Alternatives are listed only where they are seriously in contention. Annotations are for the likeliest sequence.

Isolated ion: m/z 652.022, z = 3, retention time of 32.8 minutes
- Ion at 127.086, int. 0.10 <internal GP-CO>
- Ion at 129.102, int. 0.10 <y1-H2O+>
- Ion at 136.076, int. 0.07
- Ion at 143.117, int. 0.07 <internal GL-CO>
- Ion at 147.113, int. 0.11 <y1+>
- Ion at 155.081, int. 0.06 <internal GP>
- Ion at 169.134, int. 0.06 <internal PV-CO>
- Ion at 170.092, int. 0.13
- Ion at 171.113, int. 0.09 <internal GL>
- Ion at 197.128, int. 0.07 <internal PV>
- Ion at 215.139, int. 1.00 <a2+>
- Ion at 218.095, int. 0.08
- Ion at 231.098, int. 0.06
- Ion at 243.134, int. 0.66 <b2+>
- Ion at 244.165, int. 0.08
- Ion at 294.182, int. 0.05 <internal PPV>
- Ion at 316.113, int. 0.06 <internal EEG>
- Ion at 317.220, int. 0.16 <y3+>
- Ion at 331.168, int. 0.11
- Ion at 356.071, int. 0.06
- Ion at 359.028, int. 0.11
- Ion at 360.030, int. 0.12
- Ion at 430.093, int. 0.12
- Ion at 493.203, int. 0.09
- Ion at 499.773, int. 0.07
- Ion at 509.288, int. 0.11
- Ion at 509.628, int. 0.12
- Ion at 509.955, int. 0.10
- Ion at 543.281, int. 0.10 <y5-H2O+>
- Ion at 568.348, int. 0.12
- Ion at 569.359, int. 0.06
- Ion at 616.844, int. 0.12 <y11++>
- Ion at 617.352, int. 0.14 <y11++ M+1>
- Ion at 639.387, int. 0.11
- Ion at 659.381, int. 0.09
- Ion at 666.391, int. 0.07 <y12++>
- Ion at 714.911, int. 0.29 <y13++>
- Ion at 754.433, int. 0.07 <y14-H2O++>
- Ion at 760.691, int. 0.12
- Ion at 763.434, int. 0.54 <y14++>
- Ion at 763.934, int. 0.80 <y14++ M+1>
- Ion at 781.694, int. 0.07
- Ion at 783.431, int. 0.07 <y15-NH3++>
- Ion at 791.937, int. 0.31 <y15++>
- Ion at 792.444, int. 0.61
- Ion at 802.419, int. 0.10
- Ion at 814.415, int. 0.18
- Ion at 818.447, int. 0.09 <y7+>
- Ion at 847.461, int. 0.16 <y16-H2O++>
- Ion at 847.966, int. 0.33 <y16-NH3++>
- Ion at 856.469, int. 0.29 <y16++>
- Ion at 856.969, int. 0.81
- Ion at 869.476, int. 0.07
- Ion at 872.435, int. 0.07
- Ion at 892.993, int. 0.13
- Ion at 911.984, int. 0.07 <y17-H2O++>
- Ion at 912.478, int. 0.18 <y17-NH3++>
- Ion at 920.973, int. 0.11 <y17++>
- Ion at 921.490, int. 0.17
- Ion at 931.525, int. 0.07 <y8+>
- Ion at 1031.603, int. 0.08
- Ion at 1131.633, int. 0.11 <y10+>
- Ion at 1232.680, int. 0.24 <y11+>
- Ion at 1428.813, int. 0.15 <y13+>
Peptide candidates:
- LEEGPPVTTVLTREDGLK | very strong, 99%
Elemental formula: C85H144N22O30; Explained intensity: 62%; Source protein: Pyruvate dehydrogenase E1 component subunit alpha, somatic form, mitochondrial (PDHA1, P08559); Residues: 46-63; Observed mass: 1953.044 Da; Order taken from the database: T9-V10, T12-D15, G16-L17

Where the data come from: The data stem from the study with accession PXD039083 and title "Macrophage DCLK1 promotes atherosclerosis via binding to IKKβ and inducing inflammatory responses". Organism(s): Homo sapiens. The sample: strain: HEK293T; material: cell lysate immunoprecipitate; genotype: Flag-DCLK1 overexpression; extract: co-immunoprecipitation. Enzyme used for proteolysis: trypsin. These are HCD spectra acquired on Q Exactive Plus.